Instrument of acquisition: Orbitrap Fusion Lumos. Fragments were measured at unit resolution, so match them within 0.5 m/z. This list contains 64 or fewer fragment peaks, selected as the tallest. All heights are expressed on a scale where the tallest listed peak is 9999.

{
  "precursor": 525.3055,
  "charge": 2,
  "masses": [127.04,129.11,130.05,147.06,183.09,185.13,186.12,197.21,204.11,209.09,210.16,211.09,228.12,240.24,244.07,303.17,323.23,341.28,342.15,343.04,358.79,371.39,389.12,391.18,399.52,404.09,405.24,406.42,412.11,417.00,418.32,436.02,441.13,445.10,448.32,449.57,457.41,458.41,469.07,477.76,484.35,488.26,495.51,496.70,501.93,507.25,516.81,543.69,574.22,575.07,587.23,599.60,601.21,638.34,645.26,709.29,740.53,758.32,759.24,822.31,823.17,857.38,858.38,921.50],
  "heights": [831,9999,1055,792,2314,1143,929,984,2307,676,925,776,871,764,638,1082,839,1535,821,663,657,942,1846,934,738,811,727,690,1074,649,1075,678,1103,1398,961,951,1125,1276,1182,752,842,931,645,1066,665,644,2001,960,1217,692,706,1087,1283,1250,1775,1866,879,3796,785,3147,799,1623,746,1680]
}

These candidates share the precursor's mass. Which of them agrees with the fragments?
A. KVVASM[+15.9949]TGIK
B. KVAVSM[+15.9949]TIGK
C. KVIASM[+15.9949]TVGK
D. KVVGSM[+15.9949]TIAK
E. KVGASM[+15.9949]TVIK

(C)
Matched b and y ions per candidate: 6 for A, 7 for B, 12 for C, 6 for D and 6 for E.

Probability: 0.99
Peak labels: y1-H2O at 129.11 | y1 at 147.06 | y2 at 204.11 | b2-H2O at 210.16 | b2 at 228.12 | y3 at 303.17 | b3-H2O at 323.23 | b3 at 341.28 | y4 at 404.09 | y6 at 638.34 | y7 at 709.29 | y8 at 822.31 | y8 isotope at 823.17 | y9 at 921.50